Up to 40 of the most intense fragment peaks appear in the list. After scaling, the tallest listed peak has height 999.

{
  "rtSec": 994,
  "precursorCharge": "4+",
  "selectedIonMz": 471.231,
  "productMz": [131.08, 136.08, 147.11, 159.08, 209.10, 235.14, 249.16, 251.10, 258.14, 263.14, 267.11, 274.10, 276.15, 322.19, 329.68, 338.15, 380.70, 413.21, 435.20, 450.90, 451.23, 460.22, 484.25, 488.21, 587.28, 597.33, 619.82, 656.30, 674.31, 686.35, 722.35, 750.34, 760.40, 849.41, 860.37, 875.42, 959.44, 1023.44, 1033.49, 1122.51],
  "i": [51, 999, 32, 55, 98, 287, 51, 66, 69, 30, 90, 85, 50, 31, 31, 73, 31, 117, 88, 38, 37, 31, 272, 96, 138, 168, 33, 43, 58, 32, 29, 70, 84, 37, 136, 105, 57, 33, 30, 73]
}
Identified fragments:
147.11	y1
276.15	y2
413.21	y3
484.25	y4
597.33	y5
760.40	y6
380.70	y6++
875.42	y7
1033.49	y9
263.14	b2
750.34	b6
849.41	b7
1122.51	b10
258.14	y2-H2O
235.14	a2
722.35	a6
131.08	int(SA-CO)
159.08	int(SA)
209.10	int(AH)
267.11	int(HE)
274.10	int(SAD)
322.19	int(IAH)
338.15	int(AHE)
451.23	int(IAHE)
488.21	int(SRDE)
136.08	immonium Y
Proposed peptide: YVSRDEVSADYIAHEK, probability 0.99
PTMs: none; Chemical formula: C82H124N22O29; Theoretical neutral mass: 1880.8905 Da; Observed mass: 1880.895 Da; Order taken from the database: Y1-V2, S3-E6, S8-A9

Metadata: Sampled organism(s): Roseburia intestinalis L1-82. Recorded for this sample: strain: L1-82; genome: PRJNA30005; medium: YCFA with 0.5% glucose; time: mid-exponential phase. Proteolysis: trypsin. For these measurements the instrument was Q Exactive and fragmentation was done by HCD.